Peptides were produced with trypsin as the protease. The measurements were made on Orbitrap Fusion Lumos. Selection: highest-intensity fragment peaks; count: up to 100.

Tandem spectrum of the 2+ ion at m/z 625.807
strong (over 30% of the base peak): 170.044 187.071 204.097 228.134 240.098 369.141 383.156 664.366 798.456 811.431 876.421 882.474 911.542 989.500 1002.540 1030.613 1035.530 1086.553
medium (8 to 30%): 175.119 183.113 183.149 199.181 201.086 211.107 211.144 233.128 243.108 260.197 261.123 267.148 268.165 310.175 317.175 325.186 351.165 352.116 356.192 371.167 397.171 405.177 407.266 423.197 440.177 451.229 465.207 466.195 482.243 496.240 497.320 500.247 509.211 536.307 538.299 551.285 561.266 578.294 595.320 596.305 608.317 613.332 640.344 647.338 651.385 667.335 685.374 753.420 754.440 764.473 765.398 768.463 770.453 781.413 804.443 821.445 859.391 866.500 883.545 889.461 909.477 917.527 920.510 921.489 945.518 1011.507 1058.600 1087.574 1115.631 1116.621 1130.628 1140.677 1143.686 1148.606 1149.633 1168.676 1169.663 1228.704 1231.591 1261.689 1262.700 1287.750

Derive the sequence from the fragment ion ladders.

The precursor is at m/z 625.807, its charge is 2+, and its neutral mass is 1249.599 Da.

The y ions, taken from the C-terminus, build up from water plus a proton (19.018):
y2 260.197: +241.179 = a gap consistent with K + L/I
y3 407.266: +147.069 = F
y4 536.307: +129.041 = E
y5 664.366: +128.059 = Q
y6 811.431: +147.065 = F
y7 882.474: +71.043 = A
y8 1011.507: +129.033 = E
Whole peptide (MH+) minus the last y ion: 239.10 = an open gap

b series read N-terminus first; origin at a proton (1.007):
b ion 240.098: +239.091 = an open gap
b ion 369.141: +129.043 = E
b ion 440.177: +71.036 = A

That gives <gap 239.091>EAFQEF<gap 241.179>; these steps do not settle the rest.

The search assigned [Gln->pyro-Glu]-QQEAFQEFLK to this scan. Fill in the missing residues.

The gap of 239.091 is [Gln->pyro-Glu]-QQ, calculated 239.091.
The gap of 241.179 is LK, calculated 241.179.
Peptide mass: 1249.598 Da (calculated).

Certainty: confident, 99%
Ion assignments: 240.098 [b2], 260.197 [y2], 352.116 [b3-NH3], 369.141 [b3], 407.266 [y3], 440.177 [b4], 536.307 [y4], 647.338 [y5-NH3], 664.366 [y5], 811.431 [y6], 882.474 [y7], 1011.507 [y8]